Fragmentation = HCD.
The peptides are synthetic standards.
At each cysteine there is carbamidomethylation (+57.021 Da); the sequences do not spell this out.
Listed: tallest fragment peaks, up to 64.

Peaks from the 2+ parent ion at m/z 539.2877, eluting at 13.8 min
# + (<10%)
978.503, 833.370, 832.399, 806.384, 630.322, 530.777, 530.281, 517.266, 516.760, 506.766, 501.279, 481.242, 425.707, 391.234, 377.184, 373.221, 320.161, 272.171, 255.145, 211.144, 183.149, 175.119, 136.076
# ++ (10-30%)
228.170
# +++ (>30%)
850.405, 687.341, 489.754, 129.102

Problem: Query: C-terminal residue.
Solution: It is arginine (R).

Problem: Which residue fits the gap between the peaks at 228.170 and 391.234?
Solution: A residue mass of 163.063, that of tyrosine (Y), matches the observed gap of 163.064.

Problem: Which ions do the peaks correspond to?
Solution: 175.119 -> y1 +R | 272.171 -> y2 +P | 373.221 -> y3 +T | 501.279 -> y4 +Q | 630.322 -> y5 +E | 687.341 -> y6 +G | 850.405 -> y7 +Y | 425.707 -> y7++ | 978.503 -> y8 +K | 489.754 -> y8++ | 228.170 -> b2 +VK | 391.234 -> b3 +Y | 255.145 -> y2-NH3 | 832.399 -> y7-H2O | 481.242 -> y8-NH3++ | 211.144 -> b2-NH3 | 530.281 -> precursor-H2O++ | 530.777 -> precursor-NH3++ | 136.076 -> imm Y

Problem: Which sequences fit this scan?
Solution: VKYGEQTPR - 99%

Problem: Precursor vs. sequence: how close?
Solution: Error -0.6 ppm vs. calculated m/z 539.2880.

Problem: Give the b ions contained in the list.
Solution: b2 and b3.